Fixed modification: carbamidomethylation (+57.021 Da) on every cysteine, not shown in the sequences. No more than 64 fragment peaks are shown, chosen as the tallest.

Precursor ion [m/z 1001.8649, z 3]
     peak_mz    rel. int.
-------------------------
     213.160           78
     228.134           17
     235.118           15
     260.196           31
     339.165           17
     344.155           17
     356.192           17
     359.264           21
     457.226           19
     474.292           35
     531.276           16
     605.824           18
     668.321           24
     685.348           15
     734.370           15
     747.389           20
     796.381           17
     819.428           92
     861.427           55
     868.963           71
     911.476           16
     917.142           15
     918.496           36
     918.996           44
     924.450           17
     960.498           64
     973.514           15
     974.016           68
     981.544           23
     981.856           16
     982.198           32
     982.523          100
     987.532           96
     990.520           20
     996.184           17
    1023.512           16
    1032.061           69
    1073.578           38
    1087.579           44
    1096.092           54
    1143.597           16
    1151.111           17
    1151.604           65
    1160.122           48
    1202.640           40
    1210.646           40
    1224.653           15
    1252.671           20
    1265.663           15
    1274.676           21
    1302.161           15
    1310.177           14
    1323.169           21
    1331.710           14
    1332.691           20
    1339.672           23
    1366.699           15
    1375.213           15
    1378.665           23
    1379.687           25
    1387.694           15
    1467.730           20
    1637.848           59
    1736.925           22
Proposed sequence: VLEDGK(carb)QQVQVVGLQEHLVNSADDVIK
Assignment confidence: probable, 85%
Could also be: (carb)-VLEDGKQQVQVVGLQEHLVNSADDVIK (outside chance, 10%)
Localization is not certain.
Mods: carbamylation on K6 | Calculated monoisotopic mass: 3002.5673 Da | Precursor mass error: +1.9 ppm | Share of listed intensity explained: 75% | Organism: Homo sapiens | Order taken from the database: V1-L2, G5-K6, G13-L14, S21-D23, I26-K27
Labelled peaks under the best match: 213.160 -> b2, 228.134 -> internal QV, 260.196 -> y2, 344.155 -> internal DGK(carb), 356.192 -> internal QQV, 359.264 -> y3, 457.226 -> b4, 474.292 -> y4, 605.824 -> y11(2+), 668.321 -> b6-NH3, 685.348 -> b6, 734.370 -> y13(2+), 747.389 -> y7, 796.381 -> b7-NH3, 819.428 -> y15(2+), 861.427 -> y8, 868.963 -> y16(2+), 918.496 -> y17(2+), 918.996 -> y17(2+) 13C, 924.450 -> b8-NH3, 960.498 -> y9, 973.514 -> y18-H2O(2+), 974.016 -> y18-NH3(2+), 982.523 -> y18(2+), 996.184 -> precursor-NH3(3+), 1023.512 -> b9-NH3, 1032.061 -> y19(2+), 1073.578 -> y10, 1087.579 -> y20-NH3(2+), 1096.092 -> y20(2+), 1151.111 -> y21-H2O(2+), 1151.604 -> y21-NH3(2+), 1160.122 -> y21(2+), 1210.646 -> y11, 1265.663 -> b23(2+), 1323.169 -> b24(2+), 1331.710 -> y24(2+), 1339.672 -> y12, 1387.694 -> y25-NH3(2+), 1467.730 -> y13, 1637.848 -> y15, 1736.925 -> y16

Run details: The sample derives from Homo sapiens. The sample: strain: LoVo. Protein cleavage by trypsin. For these spectra the fragmentation method was HCD.